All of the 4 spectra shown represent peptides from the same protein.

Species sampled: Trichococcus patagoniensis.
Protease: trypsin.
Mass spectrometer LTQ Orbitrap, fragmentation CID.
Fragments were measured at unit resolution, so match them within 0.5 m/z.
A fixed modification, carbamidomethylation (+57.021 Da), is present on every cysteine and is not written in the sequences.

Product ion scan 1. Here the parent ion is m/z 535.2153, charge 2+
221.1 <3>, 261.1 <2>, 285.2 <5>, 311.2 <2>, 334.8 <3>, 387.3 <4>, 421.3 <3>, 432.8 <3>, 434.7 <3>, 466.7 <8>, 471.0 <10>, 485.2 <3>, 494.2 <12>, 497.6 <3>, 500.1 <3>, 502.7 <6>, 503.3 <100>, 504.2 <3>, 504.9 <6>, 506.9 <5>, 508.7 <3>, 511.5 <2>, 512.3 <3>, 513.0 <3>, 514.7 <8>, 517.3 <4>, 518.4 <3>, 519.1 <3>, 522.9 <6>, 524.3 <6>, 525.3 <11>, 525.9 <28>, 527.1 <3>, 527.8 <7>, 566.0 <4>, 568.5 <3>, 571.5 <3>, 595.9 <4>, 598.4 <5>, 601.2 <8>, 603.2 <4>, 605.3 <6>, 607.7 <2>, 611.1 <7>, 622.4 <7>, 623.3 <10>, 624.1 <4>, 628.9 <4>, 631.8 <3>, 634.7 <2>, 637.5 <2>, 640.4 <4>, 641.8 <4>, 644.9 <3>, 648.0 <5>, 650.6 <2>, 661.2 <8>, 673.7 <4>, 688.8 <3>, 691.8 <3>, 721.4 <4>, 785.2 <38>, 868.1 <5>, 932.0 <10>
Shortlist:
1. HM[+15.9949]YGM[+15.9949]NER: 90%
Assigned peaks: precursor-H2O++ = 525.9; y6+ = 785.2; y7+ = 932.0

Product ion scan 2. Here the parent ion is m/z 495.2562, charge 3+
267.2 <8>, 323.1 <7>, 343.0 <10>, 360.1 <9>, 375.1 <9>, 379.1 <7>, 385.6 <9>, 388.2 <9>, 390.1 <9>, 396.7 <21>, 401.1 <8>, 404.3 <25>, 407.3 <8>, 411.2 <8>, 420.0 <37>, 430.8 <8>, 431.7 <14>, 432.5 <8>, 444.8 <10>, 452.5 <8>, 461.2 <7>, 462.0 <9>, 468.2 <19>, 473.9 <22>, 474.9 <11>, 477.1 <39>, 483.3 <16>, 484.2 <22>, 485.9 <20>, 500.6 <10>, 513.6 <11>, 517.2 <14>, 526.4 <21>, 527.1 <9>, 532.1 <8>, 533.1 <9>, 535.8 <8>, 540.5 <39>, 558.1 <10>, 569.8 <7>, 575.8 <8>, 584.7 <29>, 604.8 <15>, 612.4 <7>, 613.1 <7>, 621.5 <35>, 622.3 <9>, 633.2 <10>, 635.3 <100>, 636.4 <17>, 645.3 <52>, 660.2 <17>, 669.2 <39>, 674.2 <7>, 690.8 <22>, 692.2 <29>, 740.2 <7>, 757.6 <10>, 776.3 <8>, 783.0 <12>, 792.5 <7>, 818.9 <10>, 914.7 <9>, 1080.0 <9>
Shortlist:
1. KLSEYAM[+15.9949]QLQEK: 99%
Assigned peaks: y5++ = 323.1; y6++ = 396.7; y3+ = 404.3; b7-H2O++ = 411.2; b7++ = 420.0; y7++ = 432.5; b8++ = 484.2; y8++ = 513.6; y4+ = 517.2; b9++ = 540.5; b10++ = 604.8; b5+ or y10++ = 621.5; y5+ = 645.3; b11++ = 669.2; b6-H2O+ = 674.2; b6+ = 692.2; y6+ = 792.5

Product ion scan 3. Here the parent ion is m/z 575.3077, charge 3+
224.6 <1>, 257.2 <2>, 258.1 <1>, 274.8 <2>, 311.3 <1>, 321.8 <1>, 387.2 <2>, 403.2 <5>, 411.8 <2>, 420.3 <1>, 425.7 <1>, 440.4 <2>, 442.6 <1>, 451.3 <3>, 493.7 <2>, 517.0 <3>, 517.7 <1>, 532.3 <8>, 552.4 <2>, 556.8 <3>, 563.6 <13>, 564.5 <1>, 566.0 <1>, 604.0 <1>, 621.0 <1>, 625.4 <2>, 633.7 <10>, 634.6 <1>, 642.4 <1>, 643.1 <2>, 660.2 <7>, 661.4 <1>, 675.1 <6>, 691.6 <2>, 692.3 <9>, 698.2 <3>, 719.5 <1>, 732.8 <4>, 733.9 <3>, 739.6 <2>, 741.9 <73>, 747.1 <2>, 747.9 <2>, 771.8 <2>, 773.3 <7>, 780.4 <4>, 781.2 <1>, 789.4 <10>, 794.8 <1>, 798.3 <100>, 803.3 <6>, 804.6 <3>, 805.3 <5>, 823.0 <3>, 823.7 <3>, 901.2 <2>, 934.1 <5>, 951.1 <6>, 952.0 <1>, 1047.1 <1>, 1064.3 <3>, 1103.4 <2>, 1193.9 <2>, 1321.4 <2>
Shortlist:
1. KLSEYAMQLQEKQK: 99%
Assigned peaks: y7++ = 451.3; y8++ = 517.0; y4+ = 532.3; y10++ = 633.7; y5+ = 660.2; y5+ iso1 = 661.4; b6+ = 692.3; y11++ = 698.2; y12-H2O++ = 732.8; y12++ = 741.9; y6+ = 773.3; b13-H2O++ = 780.4; b13++ or y13-H2O++ = 789.4; y13++ = 798.3; b7-H2O+ = 805.3; b9+ = 1064.3; y9+ = 1103.4; b11+ = 1321.4

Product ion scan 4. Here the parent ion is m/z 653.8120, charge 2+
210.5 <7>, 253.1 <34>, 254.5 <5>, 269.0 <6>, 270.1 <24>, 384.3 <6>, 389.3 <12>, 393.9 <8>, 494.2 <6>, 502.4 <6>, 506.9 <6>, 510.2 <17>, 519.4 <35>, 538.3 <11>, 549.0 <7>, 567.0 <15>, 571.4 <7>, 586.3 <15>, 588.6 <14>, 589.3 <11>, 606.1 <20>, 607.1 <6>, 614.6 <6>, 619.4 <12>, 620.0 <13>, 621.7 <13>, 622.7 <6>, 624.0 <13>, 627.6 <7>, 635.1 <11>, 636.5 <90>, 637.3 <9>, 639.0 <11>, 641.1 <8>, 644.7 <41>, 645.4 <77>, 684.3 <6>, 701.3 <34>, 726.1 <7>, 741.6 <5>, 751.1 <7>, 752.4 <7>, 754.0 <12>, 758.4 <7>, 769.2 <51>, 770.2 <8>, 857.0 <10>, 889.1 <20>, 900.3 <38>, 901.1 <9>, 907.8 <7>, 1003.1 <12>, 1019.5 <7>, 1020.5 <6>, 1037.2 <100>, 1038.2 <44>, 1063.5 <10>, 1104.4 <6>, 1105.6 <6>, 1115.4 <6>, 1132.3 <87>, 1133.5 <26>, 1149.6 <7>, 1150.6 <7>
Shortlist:
1. LRHMYGMNER: 99%
Assigned peaks: b2-NH3+ = 253.1; b2+ = 270.1; b3-H2O+ = 389.3; a4+ = 510.2; y8++ = 519.4; b4+ = 538.3; y4+ = 549.0; y5+ = 606.1; y5+ iso1 = 607.1; precursor-H2O++ = 644.7; b5-NH3+ = 684.3; b5+ = 701.3; y6-H2O+ = 751.1; b6+ = 758.4; y6+ = 769.2; y6+ iso1 = 770.2; b7+ = 889.1; y7+ = 900.3; y7+ iso1 = 901.1; b8+ = 1003.1; y8+ = 1037.2; y8+ iso1 = 1038.2; a9+ = 1104.4; b9-NH3+ = 1115.4; b9+ = 1132.3

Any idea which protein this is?
Small ribosomal subunit protein uS4 (rpsD, A0A2T5IR70).

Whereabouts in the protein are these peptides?
KLSEYAMQLQEK (43-54), KLSEYAMQLQEKQK (43-56), LRHMYGMNER (57-66), HMYGMNER (59-66).

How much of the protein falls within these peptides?
24 of 203 residues (12%).